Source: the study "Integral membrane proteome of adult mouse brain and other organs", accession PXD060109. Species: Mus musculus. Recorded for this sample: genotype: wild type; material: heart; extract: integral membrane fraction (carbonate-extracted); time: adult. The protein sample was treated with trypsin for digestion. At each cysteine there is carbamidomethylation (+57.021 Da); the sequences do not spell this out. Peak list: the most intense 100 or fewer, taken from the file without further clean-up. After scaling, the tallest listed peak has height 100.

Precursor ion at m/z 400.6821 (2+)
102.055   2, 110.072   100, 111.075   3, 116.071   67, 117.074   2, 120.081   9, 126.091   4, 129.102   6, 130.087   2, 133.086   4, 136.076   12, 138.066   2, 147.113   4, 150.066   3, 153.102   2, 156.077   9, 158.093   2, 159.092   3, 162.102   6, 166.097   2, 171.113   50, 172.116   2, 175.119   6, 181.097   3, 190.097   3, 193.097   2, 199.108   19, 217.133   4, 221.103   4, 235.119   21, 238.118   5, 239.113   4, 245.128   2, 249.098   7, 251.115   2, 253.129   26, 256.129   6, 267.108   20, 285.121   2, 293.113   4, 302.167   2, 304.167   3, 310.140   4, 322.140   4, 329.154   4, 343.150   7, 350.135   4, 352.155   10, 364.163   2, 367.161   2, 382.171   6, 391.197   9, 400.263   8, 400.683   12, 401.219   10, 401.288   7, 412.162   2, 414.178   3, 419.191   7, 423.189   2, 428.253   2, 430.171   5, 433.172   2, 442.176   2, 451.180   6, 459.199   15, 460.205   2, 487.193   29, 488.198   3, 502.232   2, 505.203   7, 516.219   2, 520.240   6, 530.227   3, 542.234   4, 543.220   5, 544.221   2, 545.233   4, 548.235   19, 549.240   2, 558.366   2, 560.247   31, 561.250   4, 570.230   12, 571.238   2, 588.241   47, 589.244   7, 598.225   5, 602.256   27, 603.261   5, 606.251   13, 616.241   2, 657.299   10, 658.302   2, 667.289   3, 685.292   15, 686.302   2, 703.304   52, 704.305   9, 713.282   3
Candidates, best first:
1. PTGYEHP (confidence 0.99)
Elemental formula: C36H49N9O12; Calculated mass: 799.3501 Da; Mass error: -0.5 ppm; Intensity explained: 67%; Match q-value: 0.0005; Taxon: Mus musculus
Peaks accounted for: 102.055 imm E, 110.072 imm H, 111.075 imm H M+1, 116.071 y(1), 117.074 y(1) M+1, 136.076 imm Y, 171.113 a(2), 172.116 a(2) M+1, 181.097 b(2)-H2O, 199.108 b(2), 235.119 y(2)-H2O, 238.118 b(3)-H2O, 239.113 internal EH-CO, 249.098 internal EH-H2O, 253.129 y(2), 256.129 b(3), 267.108 internal EH, 293.113 internal YE, 322.140 internal TGY, 343.150 b(6)^2, 350.135 internal GYE, 352.155 y(6)^2, 364.163 y(3)-H2O, 382.171 y(3), 391.197 a(4), 400.683 parent^2, 412.162 internal YEH-H2O, 419.191 b(4), 430.171 internal YEH, 451.180 internal TGYE, 487.193 internal GYEH, 488.198 internal GYEH M+1, 520.240 a(5), 530.227 b(5)-H2O, 545.233 y(4), 548.235 b(5), 549.240 b(5) M+1, 602.256 y(5), 603.261 y(5) M+1, 657.299 a(6), 658.302 a(6) M+1, 667.289 b(6)-H2O, 685.292 b(6), 686.302 b(6) M+1, 703.304 y(6), 704.305 y(6) M+1